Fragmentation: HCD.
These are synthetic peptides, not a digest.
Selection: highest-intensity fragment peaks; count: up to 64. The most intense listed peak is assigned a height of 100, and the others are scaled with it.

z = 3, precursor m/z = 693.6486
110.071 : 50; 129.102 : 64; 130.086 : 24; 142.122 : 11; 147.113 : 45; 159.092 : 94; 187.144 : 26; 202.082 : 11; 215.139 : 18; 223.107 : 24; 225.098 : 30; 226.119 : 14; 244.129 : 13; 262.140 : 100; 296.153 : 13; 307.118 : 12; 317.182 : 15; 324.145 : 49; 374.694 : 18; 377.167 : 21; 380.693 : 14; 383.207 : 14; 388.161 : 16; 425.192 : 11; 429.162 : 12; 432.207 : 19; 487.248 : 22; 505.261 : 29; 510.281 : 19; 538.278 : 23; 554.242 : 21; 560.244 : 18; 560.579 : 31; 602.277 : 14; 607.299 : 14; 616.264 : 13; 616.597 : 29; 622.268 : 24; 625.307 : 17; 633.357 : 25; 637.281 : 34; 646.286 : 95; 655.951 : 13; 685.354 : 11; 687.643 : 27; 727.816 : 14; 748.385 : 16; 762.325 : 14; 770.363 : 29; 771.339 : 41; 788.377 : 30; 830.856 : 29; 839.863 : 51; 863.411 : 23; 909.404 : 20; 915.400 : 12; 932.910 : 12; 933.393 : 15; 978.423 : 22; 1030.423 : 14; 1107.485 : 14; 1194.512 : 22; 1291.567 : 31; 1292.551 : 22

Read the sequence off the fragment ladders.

The precursor's neutral mass is 2077.924 Da, given m/z 693.6486 and charge 3+.

y series, reading in from the C-terminus, initial value water plus a proton (19.018):
y1 147.113: +128.095 = K
y2 262.140: +115.027 = D
y3 377.167: +115.027 = D
y4 505.261: +128.094 = K
y5 633.357: +128.096 = K
y6 748.385: +115.028 = D
y7 863.411: +115.026 = D
y9 1107.485: +244.074 = a gap (could be D + E, or M(+15.99) + P, in either order)
y10 1194.512: +87.027 = S
y11 1291.567: +97.055 = P
Remainder from the last y ion to MH+: 787.36 = a stretch of undetermined residues

b ions read from the N-terminal end; the starting point is a proton (1.007):
b2 215.139: +214.132 = a gap (could be L/I + T, in either order)
b4 538.278: +323.139 = a gap (could be H + W, in either order)
b5 625.307: +87.029 = S
b6 788.377: +163.070 = Y

So far the sequence reads [214.132][323.139]SYPS[244.074]DDKKDDK, with masses in place of the unread parts.

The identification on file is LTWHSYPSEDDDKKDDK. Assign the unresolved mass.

The gap of 214.132 is LT, calculated 214.132.
The gap of 323.139 is WH, calculated 323.138.
The gap of 244.074 is ED, calculated 244.070.
Peptide mass: 2077.923 Da (calculated).

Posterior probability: 0.99
Assignments: imm. H 110.071; y1-H2O 129.102; y1-NH3 130.086; y1 147.113; imm. W 159.092; a2 187.144; b2 215.139; internal HS 225.098; y2-H2O 244.129; y2 262.140; internal WH-CO 296.153; y5^2 317.182; internal WH 324.145; y6^2 374.694; y3 377.167; b3-H2O 383.207; internal HSY 388.161; internal TWH 425.192; internal PSED 429.162; y7^2 432.207; y4-H2O 487.248; y4 505.261; a4 510.281; b4 538.278; y9^2 554.242; y14^3 560.244; y14^3 M+1 560.579; b5-H2O 607.299; y15^3 622.268; b5 625.307; y5 633.357; y11-H2O^2 637.281; y11^2 646.286; y16^3 655.951; precursor-H2O^3 687.643; y12^2 727.816; y6 748.385; y13-H2O^2 762.325; b6-H2O 770.363; y13^2 771.339; b6 788.377; y14-H2O^2 830.856; y14^2 839.863; y7 863.411; b15^2 909.404; y15^2 932.910; y9 1107.485; y10 1194.512; y11 1291.567